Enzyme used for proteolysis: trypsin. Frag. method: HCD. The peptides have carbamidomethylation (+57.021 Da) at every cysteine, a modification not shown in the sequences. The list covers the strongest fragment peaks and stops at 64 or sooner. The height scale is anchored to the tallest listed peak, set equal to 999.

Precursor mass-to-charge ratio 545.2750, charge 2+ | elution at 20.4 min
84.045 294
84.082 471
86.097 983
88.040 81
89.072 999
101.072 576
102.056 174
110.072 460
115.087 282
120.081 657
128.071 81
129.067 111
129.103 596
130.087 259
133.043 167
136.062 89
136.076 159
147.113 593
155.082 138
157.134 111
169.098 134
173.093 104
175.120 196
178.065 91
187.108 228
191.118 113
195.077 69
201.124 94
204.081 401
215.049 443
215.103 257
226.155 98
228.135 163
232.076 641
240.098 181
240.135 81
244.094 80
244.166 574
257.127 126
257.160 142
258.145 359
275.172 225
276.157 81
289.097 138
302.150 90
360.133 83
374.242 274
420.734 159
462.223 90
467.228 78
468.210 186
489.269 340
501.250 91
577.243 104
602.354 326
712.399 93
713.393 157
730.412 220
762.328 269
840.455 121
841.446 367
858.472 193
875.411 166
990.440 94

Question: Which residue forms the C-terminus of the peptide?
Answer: That is lysine (K).

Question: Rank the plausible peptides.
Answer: ACQQLDVQK (90%)

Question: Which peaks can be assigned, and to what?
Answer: imm. Q-NH3 (84.045); imm. K-NH3 (84.082); imm. L/I (86.097); imm. D (88.040); imm. Q (101.072); y1-H2O (129.103); y1-NH3 (130.087); imm. C(cam) (133.043); y1 (147.113); a2 (204.081); b2 (232.076); y2-H2O (257.160); y2-NH3 (258.145); y2 (275.172); b3 (360.133); y3 (374.242); y7-H2O 2+ (420.734); y4 (489.269); y5 (602.354); y6-H2O (712.399); y6 (730.412); y7-H2O (840.455); y7-NH3 (841.446); y7 (858.472)